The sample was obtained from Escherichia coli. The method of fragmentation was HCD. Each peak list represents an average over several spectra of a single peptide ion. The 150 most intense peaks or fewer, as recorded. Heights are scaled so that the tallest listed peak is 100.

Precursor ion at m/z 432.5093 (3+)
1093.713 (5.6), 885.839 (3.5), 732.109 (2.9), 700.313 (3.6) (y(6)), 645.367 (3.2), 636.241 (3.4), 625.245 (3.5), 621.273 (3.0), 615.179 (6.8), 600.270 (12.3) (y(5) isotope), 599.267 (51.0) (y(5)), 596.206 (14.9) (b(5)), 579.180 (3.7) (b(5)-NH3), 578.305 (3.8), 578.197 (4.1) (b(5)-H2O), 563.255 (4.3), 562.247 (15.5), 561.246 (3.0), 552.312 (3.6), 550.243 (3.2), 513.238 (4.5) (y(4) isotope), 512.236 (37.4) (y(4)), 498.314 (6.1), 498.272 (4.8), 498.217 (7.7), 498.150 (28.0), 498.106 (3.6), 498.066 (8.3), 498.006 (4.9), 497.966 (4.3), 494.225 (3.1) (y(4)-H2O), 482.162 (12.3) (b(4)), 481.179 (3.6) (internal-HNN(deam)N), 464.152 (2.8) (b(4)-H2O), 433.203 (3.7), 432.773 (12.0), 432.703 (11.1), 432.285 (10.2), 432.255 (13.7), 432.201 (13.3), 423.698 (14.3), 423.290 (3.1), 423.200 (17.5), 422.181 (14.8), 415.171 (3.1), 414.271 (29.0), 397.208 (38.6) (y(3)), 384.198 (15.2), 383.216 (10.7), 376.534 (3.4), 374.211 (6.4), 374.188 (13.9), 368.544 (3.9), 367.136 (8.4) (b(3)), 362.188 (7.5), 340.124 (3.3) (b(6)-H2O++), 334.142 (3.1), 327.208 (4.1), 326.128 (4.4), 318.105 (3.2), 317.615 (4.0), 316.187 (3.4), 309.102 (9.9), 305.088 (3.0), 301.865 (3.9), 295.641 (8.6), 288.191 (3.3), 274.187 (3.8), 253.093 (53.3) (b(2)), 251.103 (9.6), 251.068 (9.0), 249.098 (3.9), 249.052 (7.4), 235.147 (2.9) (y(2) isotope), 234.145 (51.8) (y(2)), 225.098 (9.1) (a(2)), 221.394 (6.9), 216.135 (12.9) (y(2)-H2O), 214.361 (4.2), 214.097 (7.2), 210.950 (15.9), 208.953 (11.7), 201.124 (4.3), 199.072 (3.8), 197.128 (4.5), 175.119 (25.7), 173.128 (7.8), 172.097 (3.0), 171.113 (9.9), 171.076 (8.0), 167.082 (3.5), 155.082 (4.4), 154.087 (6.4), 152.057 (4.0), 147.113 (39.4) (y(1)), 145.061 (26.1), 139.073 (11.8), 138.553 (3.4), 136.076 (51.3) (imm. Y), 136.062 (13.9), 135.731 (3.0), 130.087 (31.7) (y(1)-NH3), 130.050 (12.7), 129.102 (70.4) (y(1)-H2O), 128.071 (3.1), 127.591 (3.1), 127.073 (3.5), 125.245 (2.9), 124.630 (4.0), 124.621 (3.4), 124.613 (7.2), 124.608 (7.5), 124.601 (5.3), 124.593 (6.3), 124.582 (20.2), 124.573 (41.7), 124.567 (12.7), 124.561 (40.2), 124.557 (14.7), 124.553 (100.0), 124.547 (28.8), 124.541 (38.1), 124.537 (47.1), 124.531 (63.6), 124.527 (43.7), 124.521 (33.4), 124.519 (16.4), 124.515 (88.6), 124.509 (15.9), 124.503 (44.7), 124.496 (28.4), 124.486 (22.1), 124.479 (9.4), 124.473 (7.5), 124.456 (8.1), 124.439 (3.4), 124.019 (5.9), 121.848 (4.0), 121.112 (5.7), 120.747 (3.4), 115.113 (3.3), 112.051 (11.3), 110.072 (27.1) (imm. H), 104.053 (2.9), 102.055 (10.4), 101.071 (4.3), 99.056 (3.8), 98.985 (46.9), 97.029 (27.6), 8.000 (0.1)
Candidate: DHNN(deam)NTSDYSK (confidence 90%); else DHNNN(deam)TSDYSK (confidence 5%)
Same sequence; the site is what is uncertain.
Modifications: deamidation on N4
Formula: C51H74N16O24
Intensity explained: 27%